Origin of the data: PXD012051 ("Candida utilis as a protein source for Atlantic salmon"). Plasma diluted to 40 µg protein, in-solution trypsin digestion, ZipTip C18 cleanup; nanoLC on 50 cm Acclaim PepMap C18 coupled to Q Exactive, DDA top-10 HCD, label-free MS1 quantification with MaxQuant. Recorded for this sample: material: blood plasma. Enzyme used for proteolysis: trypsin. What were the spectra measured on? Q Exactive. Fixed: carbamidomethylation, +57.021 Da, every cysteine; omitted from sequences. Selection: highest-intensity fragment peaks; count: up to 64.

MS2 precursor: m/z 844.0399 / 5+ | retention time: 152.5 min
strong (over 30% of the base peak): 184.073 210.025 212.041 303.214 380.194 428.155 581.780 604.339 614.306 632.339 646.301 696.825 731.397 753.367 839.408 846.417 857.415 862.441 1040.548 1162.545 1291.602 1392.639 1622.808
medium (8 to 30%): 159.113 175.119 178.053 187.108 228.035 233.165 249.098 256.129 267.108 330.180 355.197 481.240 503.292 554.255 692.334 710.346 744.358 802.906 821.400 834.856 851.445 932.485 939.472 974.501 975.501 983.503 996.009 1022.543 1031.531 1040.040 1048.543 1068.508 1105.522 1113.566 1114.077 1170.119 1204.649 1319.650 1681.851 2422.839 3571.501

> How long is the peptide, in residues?
38 residues.

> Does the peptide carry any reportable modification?
No, nothing to report.

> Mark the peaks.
{"y1 +R": 175.119, "y2 +K": 303.214, "y4 +AE": 503.292, "y5 +E": 632.339, "y6 +V": 731.397, "y7 +M": 862.441, "y10 +GGE": 1105.522, "y11 +G": 1162.545, "y11++": 581.780, "y12 +E": 1291.602, "y12++": 646.301, "y13 +T": 1392.639, "y13++": 696.825, "y14++ +L": 753.367, "y15++ +V": 802.906, "y16++ +S": 846.417, "y18++ +SV": 939.472, "y19++ +I": 996.009, "y27+++": 974.501, "b2 +EH": 267.108, "b3 +I": 380.194, "b4 +T": 481.240, "b6 +QT": 710.346, "b7 +F": 857.415, "b9 +PN": 1068.508, "b14": 1622.808, "b17++ +KQS": 983.503, "b18++ +I": 1040.040, "b20++ +FI": 1170.119, "y14-H2O++": 744.358, "b2-H2O": 249.098, "b6-H2O": 692.334, "b7-H2O": 839.408, "b18-NH3++": 1031.531, "internal SV-CO": 159.113, "internal SV": 187.108, "internal PNIND": 554.255}

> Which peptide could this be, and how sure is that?
EHITQTFPNINDLVKQSIFISVSVLTEGGGEMVEAEKR (prob. 99%)

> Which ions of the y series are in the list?
y1, y2, y4, y5, y6, y7, y10, y11, y12, y13, y14, y15, y16, y18, y19 and y27.